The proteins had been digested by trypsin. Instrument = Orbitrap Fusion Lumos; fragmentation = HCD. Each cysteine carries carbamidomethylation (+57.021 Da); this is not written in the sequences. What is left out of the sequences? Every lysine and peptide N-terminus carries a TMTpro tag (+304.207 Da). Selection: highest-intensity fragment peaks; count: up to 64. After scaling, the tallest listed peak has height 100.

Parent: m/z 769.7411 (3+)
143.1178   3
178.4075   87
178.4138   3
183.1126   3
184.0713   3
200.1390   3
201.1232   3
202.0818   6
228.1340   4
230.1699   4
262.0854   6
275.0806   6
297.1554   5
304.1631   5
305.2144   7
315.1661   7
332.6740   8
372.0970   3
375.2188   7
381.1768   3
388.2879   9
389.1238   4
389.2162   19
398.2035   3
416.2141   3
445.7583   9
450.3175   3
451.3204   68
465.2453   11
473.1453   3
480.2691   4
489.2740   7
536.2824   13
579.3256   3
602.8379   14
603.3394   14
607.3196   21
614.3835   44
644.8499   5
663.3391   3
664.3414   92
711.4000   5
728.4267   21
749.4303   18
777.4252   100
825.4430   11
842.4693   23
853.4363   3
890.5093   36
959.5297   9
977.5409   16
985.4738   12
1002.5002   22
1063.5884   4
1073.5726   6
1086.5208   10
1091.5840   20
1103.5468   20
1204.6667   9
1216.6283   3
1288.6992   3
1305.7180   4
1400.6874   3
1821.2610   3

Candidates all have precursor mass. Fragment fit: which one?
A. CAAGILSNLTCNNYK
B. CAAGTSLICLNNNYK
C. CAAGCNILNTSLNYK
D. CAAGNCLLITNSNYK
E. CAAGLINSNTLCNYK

Best fit: A
Matched b and y ion counts: 17 for A, 8 for B, 7 for C, 7 for D and 11 for E.

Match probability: 0.99
Explained peaks: 451.3204 (y(1)) | 614.3835 (y(2)) | 728.4267 (y(3)) | 842.4693 (y(4)) | 1002.5002 (y(5)) | 1103.5468 (y(6)) | 1216.6283 (y(7)) | 465.2453 (b(1)) | 536.2824 (b(2)) | 607.3196 (b(3)) | 664.3414 (b(4)) | 777.4252 (b(5)) | 890.5093 (b(6)) | 977.5409 (b(7)) | 1091.5840 (b(8)) | 1204.6667 (b(9)) | 1305.7180 (b(10)) | 711.4000 (y(3)-NH3) | 825.4430 (y(4)-NH3) | 985.4738 (y(5)-NH3) | 1086.5208 (y(6)-NH3) | 1400.6874 (y(9)-NH3) | 959.5297 (b(7)-H2O) | 1073.5726 (b(8)-H2O) | 1288.6992 (b(10)-NH3) | 579.3256 (a(3)) | 749.4303 (a(5)) | 1063.5884 (a(8)) | 183.1126 (int. LS-H2O) | 184.0713 (int. SN-H2O) | 200.1390 (int. NL-CO) | 201.1232 (int. LS) | 202.0818 (int. SN) | 228.1340 (int. NL) | 262.0854 (int. TC) | 275.0806 (int. CN) | 297.1554 (int. LSN-H2O) | 315.1661 (int. LSN) | 389.1238 (int. CNN) | 416.2141 (int. SNLT) | 305.2144 (intact tag)